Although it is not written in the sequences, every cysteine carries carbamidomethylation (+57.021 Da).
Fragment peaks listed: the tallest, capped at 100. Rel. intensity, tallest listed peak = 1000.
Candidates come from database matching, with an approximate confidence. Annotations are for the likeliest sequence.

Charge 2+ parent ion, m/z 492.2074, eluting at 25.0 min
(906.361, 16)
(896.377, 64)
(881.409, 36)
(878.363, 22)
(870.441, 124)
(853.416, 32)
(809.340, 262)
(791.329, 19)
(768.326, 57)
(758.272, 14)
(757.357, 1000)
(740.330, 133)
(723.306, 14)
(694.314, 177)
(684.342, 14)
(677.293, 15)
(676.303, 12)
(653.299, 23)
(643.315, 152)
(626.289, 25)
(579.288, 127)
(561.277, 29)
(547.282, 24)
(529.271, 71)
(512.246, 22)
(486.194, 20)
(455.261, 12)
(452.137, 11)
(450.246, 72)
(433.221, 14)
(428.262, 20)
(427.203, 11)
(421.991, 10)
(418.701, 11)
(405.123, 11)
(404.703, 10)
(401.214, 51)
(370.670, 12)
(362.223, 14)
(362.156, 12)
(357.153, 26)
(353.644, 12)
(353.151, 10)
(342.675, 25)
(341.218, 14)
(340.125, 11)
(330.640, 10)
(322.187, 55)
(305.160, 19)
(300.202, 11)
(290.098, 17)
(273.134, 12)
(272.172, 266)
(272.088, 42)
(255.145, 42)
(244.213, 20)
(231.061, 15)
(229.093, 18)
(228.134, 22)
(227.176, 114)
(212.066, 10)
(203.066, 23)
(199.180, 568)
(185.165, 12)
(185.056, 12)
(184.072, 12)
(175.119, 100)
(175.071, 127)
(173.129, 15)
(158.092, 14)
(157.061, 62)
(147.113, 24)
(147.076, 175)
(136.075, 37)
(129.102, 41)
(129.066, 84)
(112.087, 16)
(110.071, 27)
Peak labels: 175.119 is y1 +R; 322.187 is y2 +F; 450.246 is y3 +Q; 579.288 is y4 +E; 694.314 is y5 +D; 809.340 is y6 +D; 896.377 is y7 +S; 175.071 is b2 +SS; 290.098 is b3 +D; 405.123 is b4 +D; 158.092 is y1-NH3; 305.160 is y2-NH3; 433.221 is y3-NH3; 561.277 is y4-H2O; 676.303 is y5-H2O; 677.293 is y5-NH3; 791.329 is y6-H2O; 878.363 is y7-H2O; 157.061 is b2-H2O; 272.088 is b3-H2O; 147.076 is a2; 112.087 is immonium R-NH3
Top candidate: SSDDEQFR [0.99]
Matched intensity: 30%
Bonds covered: 7 of 7
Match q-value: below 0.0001
Neutral mass: 982.400 Da
Order not shown by the fragments: none
Probable co-eluting peptide: LINNQEPR/2 at m/z 492.27, with 227.176 is b2; 272.172 is y2; 341.218 is b3; 401.214 is y3; 455.261 is b4; 529.271 is y4; 643.315 is y5; 757.357 is y6; 870.441 is y7

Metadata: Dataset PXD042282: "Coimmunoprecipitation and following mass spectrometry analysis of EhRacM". Sample from Entamoeba histolytica HM-1:IMSS. Sample conditions: strain: HM-1:IMSS; material: trophozoites; genotype: HA-EhRacM overexpression; treatment: DSP crosslinking; medium: BIS medium; extract: anti-HA co-immunoprecipitation eluate. Proteins were cut into peptides with trypsin. The mass spectrometer used for acquisition was Orbitrap Fusion Lumos.